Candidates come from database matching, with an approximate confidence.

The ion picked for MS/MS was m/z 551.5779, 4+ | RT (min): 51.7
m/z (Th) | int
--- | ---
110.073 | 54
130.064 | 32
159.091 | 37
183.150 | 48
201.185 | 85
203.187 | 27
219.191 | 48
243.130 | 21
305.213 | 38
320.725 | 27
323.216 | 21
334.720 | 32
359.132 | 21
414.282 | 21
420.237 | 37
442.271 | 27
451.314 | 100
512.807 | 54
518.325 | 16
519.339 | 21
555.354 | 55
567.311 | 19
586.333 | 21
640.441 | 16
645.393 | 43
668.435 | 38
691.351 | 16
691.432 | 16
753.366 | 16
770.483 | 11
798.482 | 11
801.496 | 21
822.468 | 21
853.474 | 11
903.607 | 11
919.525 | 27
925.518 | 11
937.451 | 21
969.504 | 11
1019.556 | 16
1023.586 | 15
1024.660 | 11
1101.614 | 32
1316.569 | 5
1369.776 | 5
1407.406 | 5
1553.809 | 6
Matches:
1. (+304.21)-HLIIENFIPLEEK(+304.21) (almost certain, 99%)
PTMs: an iTRAQ 8-plex tag on the N-terminus and an iTRAQ 8-plex tag on K13
Monoisotopic mass: 2202.2874 Da
Intensity explained: 37%
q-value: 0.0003
Neutral mass: 2202.282 Da
Order not fixed by the main ion series: I4-N6, L10-E12
Assigned peaks: 110.07 = imm(H) | 334.72 = b3(2+) | 414.28 = a1 | 442.27 = b1 | 451.31 = y1 | 512.81 = b6(2+) | 555.35 = b2 | 586.33 = b7(2+) | 640.44 = a3 | 668.44 = b3 | 822.47 = y4 | 919.53 = y5

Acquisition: The sample material stems from Homo sapiens. The sample: strain: Calu-3; material: cells. Digest: trypsin. Run on TripleTOF 5600.